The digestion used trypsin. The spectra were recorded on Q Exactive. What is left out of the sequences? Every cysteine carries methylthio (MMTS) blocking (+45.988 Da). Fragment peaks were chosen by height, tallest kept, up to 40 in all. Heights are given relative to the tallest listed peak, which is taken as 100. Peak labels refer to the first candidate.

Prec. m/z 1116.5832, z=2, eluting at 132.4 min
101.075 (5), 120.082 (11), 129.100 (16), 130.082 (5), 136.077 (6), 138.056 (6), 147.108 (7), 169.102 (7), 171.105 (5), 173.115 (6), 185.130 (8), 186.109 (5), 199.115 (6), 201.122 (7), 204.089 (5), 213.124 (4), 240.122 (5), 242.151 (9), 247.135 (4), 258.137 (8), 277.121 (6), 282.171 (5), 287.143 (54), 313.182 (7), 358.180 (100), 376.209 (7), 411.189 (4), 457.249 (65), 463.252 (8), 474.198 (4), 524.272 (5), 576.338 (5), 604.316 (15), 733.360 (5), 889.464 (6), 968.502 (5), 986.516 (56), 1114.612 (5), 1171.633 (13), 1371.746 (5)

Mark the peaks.
y4 463.252
y5 +L 576.338
y8 +PSE 889.464
y9 +P 986.516
y10 +K 1114.612
y11 +G 1171.633
y13 +SI 1371.746
b2 +(+42.01)-ML 287.143
b3 +A 358.180
b4 +V 457.249
b5 +F 604.316
b6 +E 733.360
y9-H2O 968.502
internal-LA 185.130
internal-SI 201.122
internal-FE 277.121
internal-PPSE 411.189
internal-PPSEL 524.272
Imm-F 120.082

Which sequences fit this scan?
{"(+42.01)-MLAVFEQSIGKPPSELSTQK": "99%"}

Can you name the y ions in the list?
y4, y5, y8, y9, y10, y11 and y13.

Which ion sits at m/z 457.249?
m/z 457.249 represents b4, namely the first 4 residues (MLAV), charge 1+.

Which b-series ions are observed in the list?
b2, b3, b4, b5 and b6.

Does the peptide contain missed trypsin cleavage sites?
None.